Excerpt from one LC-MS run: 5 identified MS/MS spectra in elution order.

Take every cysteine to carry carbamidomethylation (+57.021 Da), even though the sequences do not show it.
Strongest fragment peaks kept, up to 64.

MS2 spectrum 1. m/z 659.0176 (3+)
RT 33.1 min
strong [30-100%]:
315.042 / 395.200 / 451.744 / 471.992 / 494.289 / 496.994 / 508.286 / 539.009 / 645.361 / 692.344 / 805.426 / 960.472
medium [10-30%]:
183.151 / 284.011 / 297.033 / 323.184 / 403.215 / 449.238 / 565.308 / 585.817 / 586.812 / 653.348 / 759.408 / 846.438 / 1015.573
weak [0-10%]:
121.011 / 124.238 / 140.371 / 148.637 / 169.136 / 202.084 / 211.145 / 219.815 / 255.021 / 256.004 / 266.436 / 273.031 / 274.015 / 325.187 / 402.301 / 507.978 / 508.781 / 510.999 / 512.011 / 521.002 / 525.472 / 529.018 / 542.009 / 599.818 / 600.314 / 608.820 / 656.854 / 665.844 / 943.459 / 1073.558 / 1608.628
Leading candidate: KRYEDLPINSNPVSSQK
Match confidence: secure, 99%
Peak annotations:
183.151 internal LP-CO
202.084 internal NS
211.145 internal LP
323.184 y6^2+
325.187 internal PIN
403.215 b6^2+
449.238 y4
451.744 b7^2+
508.286 b8^2+
565.308 b9^2+
585.817 y11^2+
599.818 b10-H2O^2+
600.314 b10-NH3^2+
608.820 b10^2+
645.361 y6
653.348 p-NH3^3+
665.844 b11^2+
692.344 b5
759.408 y7
805.426 b6
846.438 y8
943.459 y9-NH3
960.472 y9
1015.573 b8
1073.558 y10

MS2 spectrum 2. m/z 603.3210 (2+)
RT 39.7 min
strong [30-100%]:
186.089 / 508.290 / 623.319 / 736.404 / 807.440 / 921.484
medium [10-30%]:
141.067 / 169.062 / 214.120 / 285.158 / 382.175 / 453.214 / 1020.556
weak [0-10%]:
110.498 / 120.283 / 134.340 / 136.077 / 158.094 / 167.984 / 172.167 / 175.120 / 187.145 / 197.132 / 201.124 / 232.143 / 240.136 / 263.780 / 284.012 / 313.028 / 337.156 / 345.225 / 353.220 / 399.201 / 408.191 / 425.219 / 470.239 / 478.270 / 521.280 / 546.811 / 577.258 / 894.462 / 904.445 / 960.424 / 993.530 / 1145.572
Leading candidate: ANVNAIDYLGR
Match confidence: secure, 99%
Peak annotations:
136.077 imm(Y)
158.094 a2
169.062 b2-NH3
175.120 y1
186.089 b2
214.120 internal NV
232.143 y2
285.158 b3
345.225 y3
382.175 b4-NH3
399.201 b4
453.214 b5-NH3
470.239 b5
508.290 y4
623.319 y5
736.404 y6
807.440 y7
921.484 y8
1020.556 y9

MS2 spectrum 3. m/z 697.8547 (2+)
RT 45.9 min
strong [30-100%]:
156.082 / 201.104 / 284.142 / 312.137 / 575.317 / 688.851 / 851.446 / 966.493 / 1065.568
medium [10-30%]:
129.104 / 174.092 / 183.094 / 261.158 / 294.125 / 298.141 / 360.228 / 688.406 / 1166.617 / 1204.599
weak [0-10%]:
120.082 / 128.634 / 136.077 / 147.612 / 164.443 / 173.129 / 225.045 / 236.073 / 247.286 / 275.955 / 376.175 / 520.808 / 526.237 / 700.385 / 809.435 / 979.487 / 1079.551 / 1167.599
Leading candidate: [Acetyl]-WTVDYLSQVGGK
Match confidence: secure, 99%
Peak annotations:
129.104 y1-H2O
136.077 imm(Y)
201.104 a1
261.158 y3
312.137 b2-H2O
360.228 y4
526.237 b4-H2O
575.317 y6
688.406 y7
688.851 p-H2O^2+
966.493 y9
1065.568 y10
1166.617 y11

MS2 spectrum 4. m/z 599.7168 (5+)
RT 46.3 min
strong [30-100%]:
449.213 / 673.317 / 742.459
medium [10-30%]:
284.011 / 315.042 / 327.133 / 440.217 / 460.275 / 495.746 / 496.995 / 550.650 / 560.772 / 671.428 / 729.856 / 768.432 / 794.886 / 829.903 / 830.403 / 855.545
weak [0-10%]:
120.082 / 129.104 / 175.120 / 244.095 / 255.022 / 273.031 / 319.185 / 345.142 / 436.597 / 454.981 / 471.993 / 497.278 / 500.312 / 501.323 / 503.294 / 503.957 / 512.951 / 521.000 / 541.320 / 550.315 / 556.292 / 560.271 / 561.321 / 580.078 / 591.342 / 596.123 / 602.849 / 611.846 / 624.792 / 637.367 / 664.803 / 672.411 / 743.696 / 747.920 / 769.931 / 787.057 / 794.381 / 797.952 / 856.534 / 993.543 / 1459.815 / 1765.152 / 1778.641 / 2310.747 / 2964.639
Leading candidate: [Acetyl]-AAQILDRALKTLAELPEEYRDFYAR
Match confidence: probable, 90%
Peak annotations:
120.082 imm(F)
175.120 y1
449.213 y10^3+
495.746 y7^2+
556.292 y4
560.271 y8^2+
560.772 y8^2+ M+1
596.123 p-H2O^5+
624.792 y9^2+
664.803 y10-NH3^2+
673.317 y10^2+
729.856 y11^2+
794.381 y12^2+
829.903 y13^2+
830.403 y13^2+ M+1

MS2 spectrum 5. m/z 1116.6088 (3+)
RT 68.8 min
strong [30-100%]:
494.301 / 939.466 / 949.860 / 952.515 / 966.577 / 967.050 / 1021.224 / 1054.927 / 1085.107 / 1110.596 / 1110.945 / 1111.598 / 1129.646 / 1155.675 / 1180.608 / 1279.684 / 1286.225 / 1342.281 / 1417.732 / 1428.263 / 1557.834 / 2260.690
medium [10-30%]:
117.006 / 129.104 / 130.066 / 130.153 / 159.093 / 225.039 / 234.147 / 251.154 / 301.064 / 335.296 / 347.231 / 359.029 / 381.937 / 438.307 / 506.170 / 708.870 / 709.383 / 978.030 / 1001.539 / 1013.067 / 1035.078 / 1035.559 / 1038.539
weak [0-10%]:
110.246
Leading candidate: WTVDYLSQVGGKKEVKIHVAAVAQMDFISK
Match confidence: probable, 90%
Peak annotations:
129.104 y1-H2O
159.093 imm(W)
234.147 y2
347.231 y3
494.301 y4
708.870 y13^2+
939.466 y8
1035.078 b18^2+
1038.539 y9
1110.596 p-H2O^3+
1110.945 p-NH3^3+
1111.598 b20-NH3^2+
1180.608 y11
1279.684 y12
1557.834 b28^2+

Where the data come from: This one is from Homo sapiens. The sample was digested using trypsin. Which fragmentation method? HCD.